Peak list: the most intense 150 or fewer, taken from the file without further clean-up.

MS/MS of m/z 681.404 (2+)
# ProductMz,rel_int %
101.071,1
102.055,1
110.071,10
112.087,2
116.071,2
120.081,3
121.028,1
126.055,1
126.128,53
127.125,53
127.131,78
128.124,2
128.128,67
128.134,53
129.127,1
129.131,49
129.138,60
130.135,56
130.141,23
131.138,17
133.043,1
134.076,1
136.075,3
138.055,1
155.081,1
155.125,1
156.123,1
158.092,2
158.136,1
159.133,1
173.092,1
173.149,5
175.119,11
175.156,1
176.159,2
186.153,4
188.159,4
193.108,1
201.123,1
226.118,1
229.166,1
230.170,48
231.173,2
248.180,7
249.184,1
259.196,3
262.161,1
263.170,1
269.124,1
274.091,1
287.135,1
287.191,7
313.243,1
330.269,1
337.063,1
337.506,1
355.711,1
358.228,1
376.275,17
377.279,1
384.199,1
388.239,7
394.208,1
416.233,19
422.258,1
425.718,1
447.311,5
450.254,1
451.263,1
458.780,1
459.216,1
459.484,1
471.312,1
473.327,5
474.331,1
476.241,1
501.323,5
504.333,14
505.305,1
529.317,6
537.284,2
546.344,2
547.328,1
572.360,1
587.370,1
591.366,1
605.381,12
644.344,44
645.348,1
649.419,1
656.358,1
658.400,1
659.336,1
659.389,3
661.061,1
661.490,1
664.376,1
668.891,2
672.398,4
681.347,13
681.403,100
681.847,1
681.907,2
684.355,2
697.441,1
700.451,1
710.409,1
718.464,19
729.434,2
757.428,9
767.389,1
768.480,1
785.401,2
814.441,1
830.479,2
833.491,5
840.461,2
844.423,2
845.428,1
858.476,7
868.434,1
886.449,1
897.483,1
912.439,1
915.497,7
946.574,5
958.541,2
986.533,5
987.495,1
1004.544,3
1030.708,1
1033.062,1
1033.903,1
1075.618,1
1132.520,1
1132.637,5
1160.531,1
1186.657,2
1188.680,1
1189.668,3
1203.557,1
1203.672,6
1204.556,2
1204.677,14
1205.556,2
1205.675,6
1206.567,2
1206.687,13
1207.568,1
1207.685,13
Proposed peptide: [TMT6plex]-GELDLTGAK[TMT6plex] - almost certain, 99%
Modified residues: a TMT 6/10/11-plex tag on the N-terminus and a TMT 6/10/11-plex tag on K9; Molecular formula: C54[13C]8H106N12[15N]2O19; Monoisotopic mass: 1360.7968 Da; Explained intensity: 79%; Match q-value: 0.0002; Residues the ladder does not order: none
Fragment matches: 376.275 y1 | 447.311 y2 | 504.333 y3 | 605.381 y4 | 718.464 y5 | 833.491 y6 | 946.574 y7 | 1075.618 y8 | 287.191 b1 | 416.233 b2 | 529.317 b3 | 644.344 b4 | 757.428 b5 | 858.476 b6 | 915.497 b7 | 986.533 b8 | 587.370 y4-H2O | 700.451 y5-H2O | 840.461 b6-H2O | 897.483 b7-H2O | 259.196 a1 | 388.239 a2 | 501.323 a3 | 729.434 a5 | 830.479 a6 | 958.541 a8 | 672.398 precursor-H2O^2 | 681.403 precursor^2 | 102.055 Imm-E | 230.170 tag ion | 126.128 tag reporter | 127.125 tag reporter | 127.131 tag reporter | 128.124 tag reporter | 128.128 tag reporter | 128.134 tag reporter | 129.127 tag reporter | 129.131 tag reporter | 129.138 tag reporter | 130.135 tag reporter | 130.141 tag reporter | 131.138 tag reporter | 231.173 tag ion M+1 | 377.279 y1 M+1 | 645.348 b4 M+1 | 681.907 precursor^2 M+1

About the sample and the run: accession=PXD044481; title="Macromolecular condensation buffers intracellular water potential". The analysed material came from Mus musculus. Sample conditions: material: primary lung fibroblasts; tmt channels: control, hypoosmotic, hyperosmotic, low temperature, high temperature (duplicates) mixed in one run. Proteins were subjected to digestion with trypsin. Fragmentation: HCD; instrument: Q Exactive.